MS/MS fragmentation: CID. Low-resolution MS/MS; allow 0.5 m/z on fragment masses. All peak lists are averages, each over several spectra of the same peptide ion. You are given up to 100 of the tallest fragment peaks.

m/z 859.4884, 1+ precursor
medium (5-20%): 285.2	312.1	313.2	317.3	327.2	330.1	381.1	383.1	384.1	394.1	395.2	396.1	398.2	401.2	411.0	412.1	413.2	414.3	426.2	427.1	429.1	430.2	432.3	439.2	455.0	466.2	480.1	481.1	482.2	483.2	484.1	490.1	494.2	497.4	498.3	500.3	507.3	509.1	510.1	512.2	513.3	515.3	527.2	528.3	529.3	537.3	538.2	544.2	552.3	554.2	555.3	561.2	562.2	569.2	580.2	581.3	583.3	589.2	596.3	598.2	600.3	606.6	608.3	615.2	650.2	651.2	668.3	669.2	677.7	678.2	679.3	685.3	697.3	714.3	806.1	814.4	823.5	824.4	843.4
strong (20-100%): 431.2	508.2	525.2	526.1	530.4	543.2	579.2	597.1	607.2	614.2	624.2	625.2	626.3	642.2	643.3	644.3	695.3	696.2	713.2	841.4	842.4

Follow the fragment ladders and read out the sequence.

Taking the precursor at m/z 859.4884 with its charge of 1+, we get a neutral mass of 858.481 Da.

The b-ion series, read from the N-terminus, with a start of 1.007 (one proton):
b? 330.1: +329.1 = an unassigned stretch
b? 429.1: +99.0 = V
b? 543.2: +114.1 = N
b? 642.2: +99.0 = V
b? 713.2: +71.0 = A
Step from the last b ion to MH+ less water: 128.3 = K/Q

Result: <gap 329.1>VNVA(K/Q), incomplete where a mass is shown.

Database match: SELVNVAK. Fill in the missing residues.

Gap 329.1 -> SEL (329.159)
Calculated mass 858.481 Da; observed 858.481 Da.

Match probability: 0.99
Fragment assignments: 330.1 [b3], 429.1 [b4], 431.2 [y4], 432.3 [y4 iso1], 525.2 [b5-H2O], 543.2 [b5], 544.2 [b5 iso1], 614.2 [a6], 624.2 [b6-H2O], 642.2 [b6], 643.3 [y6], 644.3 [y6 iso1], 695.3 [b7-H2O], 713.2 [b7], 714.3 [b7 iso1], 841.4 [p-H2O], 842.4 [p-NH3]